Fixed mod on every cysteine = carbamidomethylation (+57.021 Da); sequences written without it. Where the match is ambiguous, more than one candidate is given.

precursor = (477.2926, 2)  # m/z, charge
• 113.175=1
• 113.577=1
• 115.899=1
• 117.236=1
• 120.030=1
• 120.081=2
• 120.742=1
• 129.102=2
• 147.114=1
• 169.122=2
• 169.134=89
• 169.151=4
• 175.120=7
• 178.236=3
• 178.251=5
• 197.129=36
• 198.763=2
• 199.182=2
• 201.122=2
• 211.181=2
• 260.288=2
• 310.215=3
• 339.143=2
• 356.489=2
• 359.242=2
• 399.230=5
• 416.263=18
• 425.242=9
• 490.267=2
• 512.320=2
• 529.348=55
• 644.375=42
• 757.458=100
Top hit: (+26.02)-AVLDIGLAR 0.85
Precursor error: +0.1 ppm
Intensity explained: 89%
Backbone bonds with an ion: 6 of 8
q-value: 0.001
Protein match: Large ribosomal subunit protein uL18 (rpl-5, P49405)
Location: 143-151
Species: Caenorhabditis elegans
Neutral mass: 952.571 Da
Peaks accounted for:
a2 169.13
y1 175.12
b2 197.13
b3 310.22
y3 359.24
y4 416.26
b4 425.24
y5-NH3 512.32
y5 529.35
y6 644.38
y7 757.46

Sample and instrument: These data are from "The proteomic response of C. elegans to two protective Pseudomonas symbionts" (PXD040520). The sample derives from Caenorhabditis elegans. Recorded for this sample: material: whole body; genotype: wild type; treatment: Escherichia coli OP50 (control); time: 12 h post L4 (young adult); medium: peptone-free medium plates. Digestion protease: trypsin. MS2 spectra: HCD, acquired on Orbitrap Fusion Lumos.